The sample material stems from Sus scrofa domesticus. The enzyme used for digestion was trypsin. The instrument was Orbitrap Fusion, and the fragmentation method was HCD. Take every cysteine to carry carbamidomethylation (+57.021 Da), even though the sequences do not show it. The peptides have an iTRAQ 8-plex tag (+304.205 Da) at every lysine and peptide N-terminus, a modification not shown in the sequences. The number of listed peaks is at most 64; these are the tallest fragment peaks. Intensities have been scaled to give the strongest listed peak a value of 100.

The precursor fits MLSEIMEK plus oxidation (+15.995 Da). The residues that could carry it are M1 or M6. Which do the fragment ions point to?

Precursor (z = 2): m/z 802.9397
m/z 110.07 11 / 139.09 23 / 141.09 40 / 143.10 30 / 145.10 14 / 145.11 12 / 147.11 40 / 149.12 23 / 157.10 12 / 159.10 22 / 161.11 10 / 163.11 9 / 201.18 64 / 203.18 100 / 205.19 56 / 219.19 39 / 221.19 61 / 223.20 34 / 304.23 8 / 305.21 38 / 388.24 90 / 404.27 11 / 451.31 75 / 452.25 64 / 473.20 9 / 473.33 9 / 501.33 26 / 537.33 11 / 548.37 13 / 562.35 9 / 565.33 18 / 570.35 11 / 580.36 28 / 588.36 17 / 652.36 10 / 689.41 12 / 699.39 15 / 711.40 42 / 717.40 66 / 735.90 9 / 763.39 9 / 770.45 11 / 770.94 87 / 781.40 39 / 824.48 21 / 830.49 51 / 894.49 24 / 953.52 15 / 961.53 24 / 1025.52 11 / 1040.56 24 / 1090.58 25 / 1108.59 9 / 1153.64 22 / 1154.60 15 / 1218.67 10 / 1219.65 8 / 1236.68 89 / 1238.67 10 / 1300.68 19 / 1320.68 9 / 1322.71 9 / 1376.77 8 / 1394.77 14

M1, not M6, is consistent with b1 at 452.25, y3 at 711.40 and b4 at 781.40. Answer: M1 (M(ox)LSEIMEK).

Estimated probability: 99%
Matched peaks:
y1	451.31
y2	580.36
y3	711.40
y4	824.48
y5	953.52
y6	1040.56
y7	1153.64
b1	452.25
b2	565.33
b3	652.36
b4	781.40
b5	894.49
b6	1025.52
y2-H2O	562.35
b2-CH4SO	501.33
b3-CH4SO	588.36
b4-CH4SO	717.40
b4-H2O	763.39
b5-CH4SO	830.49
b6-CH4SO	961.53
b7-CH4SO	1090.58
a2	537.33
p-CH4SO^2+	770.94